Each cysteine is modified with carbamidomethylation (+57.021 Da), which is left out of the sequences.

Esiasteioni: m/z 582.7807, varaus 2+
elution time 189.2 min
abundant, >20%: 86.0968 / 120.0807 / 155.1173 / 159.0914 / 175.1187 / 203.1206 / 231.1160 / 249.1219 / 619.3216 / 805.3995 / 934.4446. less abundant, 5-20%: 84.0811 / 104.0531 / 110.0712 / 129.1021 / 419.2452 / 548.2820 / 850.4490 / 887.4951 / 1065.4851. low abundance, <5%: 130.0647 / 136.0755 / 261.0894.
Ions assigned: y1 = 175.1187; y3 = 419.2452; y4 = 548.2820; y5 = 619.3216; y6 = 805.3995; y7 = 934.4446; y8 = 1065.4851; b2 = 231.1160; a2 = 203.1206; internal-ME = 261.0894; L/I immonium = 86.0968; M immonium = 104.0531; W immonium = 159.0914
Candidate sequences:
1. VMEWAEMLR (prob. 0.99)
PTMs: none
Error: +0.1 ppm
Cleavages seen: 7 of 8
From protein: Dipeptide ABC transporter-periplasmic binding protein (dppA-I, Q88PG8)
Protein positions: 420-428
Neutral mass: 1163.547 Da
Residues whose order the peaks leave open: M7-L8

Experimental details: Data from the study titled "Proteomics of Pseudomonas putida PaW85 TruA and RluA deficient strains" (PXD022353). The biological material was derived from Pseudomonas putida KT2440. Experimental condition: strain: PaW85 (KT2440 isogenic); material: whole cells; genotype: truA deletion; medium: M9 glucose + casamino acids; time: mid-log phase. The peptides result from digestion with trypsin. Data acquired on LTQ Orbitrap XL.